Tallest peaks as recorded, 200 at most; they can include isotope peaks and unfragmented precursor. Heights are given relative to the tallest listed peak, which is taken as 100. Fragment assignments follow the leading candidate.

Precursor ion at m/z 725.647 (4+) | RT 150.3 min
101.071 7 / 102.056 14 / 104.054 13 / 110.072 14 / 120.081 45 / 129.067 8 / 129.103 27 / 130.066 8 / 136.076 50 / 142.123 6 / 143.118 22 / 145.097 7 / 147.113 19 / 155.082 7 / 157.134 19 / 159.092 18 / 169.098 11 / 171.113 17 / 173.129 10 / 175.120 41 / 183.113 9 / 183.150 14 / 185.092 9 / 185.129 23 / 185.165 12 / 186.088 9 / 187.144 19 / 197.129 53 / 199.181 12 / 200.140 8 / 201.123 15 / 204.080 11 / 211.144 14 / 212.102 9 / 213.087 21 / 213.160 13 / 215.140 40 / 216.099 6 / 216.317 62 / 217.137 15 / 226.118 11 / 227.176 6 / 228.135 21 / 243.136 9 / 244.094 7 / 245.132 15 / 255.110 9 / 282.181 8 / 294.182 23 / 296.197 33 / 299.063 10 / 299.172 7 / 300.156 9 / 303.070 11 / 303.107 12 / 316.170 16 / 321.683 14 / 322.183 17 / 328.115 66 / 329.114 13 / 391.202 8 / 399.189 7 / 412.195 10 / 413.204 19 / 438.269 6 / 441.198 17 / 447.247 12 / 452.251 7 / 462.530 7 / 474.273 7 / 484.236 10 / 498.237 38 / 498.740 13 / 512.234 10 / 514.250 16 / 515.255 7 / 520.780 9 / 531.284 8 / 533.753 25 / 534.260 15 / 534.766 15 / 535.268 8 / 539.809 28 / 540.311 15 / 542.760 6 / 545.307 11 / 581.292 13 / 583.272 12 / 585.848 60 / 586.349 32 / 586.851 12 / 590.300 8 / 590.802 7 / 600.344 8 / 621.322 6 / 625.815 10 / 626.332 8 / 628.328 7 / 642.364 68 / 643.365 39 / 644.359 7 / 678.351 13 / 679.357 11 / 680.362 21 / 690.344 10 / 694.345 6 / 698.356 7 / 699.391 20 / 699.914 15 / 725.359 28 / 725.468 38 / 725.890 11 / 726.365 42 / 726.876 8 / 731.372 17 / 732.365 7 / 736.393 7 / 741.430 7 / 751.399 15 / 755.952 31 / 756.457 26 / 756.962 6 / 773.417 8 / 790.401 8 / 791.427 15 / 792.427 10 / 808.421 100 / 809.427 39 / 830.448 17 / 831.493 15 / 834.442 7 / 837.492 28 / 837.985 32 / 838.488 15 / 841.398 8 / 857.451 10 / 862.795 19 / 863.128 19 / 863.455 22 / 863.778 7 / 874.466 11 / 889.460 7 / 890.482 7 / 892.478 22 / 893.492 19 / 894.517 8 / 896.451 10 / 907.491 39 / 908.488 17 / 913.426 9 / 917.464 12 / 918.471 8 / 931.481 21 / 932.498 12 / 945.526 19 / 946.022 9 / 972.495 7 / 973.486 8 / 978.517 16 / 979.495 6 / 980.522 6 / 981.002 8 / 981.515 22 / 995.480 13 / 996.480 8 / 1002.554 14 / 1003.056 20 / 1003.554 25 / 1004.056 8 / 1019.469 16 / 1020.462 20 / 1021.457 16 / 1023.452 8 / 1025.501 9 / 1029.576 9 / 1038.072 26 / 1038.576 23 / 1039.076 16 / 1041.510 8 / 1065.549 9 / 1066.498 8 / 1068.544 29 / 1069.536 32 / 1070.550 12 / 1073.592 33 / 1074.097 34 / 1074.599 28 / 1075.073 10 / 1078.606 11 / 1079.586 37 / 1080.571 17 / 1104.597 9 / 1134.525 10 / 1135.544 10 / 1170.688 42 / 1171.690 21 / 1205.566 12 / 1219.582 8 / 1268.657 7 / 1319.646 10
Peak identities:
imm H: 110.072
imm Y: 136.076
y1: 175.120
a2: 187.144
b2-H2O: 197.129
b2: 215.140
b3-H2O: 296.197
internal-DIA: 300.156
internal-PDD: 328.115
internal-TVPD: 413.204
internal-LNIP: 438.269
internal-PDDI: 441.198
internal-PDDIA: 512.234
internal-PDDIAA: 583.272
y10++: 585.848
y10++ isotope: 586.349
y10++ 2nd isotope: 586.851
b7-H2O: 736.393
y13++: 755.952
y13++ isotope: 756.457
y13++ 2nd isotope: 756.962
y22+++: 830.448
y7: 831.493
y14++: 837.492
y23+++: 862.795
y23+++ isotope: 863.128
y23+++ 2nd isotope: 863.455
y16++: 945.526
y16++ isotope: 946.022
y17++: 1002.554
y17++ isotope: 1003.056
y17++ 2nd isotope: 1003.554
y17++ 3rd isotope: 1004.056
y18++: 1038.072
y18++ isotope: 1038.576
y18++ 2nd isotope: 1039.076
y19++: 1073.592
y19++ isotope: 1074.097
y19++ 2nd isotope: 1074.599
y10: 1170.688
y10 isotope: 1171.690
Likeliest peptide: LTVPDDIAANCIYLNIPNKGHVLLHR
Certainty: 90%
Mods: none
Calculated monoisotopic mass: 2898.5538 Da
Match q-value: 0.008
Organism: Homo sapiens
Neutral mass: 2898.559 Da
Residues the ladder does not order: L1-T2, D5-I7, C11-I12, L14-I16, P17-K19, G20-H25

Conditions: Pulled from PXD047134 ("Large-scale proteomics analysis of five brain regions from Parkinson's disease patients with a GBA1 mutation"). The sample analysed here came from Homo sapiens. Non-targeted proteomics of post-mortem brain tissue from Parkinson's disease patients with a GBA1 mutation, idiopathic Parkinson's disease patients and matched controls. The study asks how protein levels and pathways differ between these groups across five brain regions. Experimental condition: material: brain tissue; clinical group: idiopathic Parkinson's disease. Enzyme used for proteolysis: trypsin. Fragmentation by HCD; spectra measured on Q Exactive HF.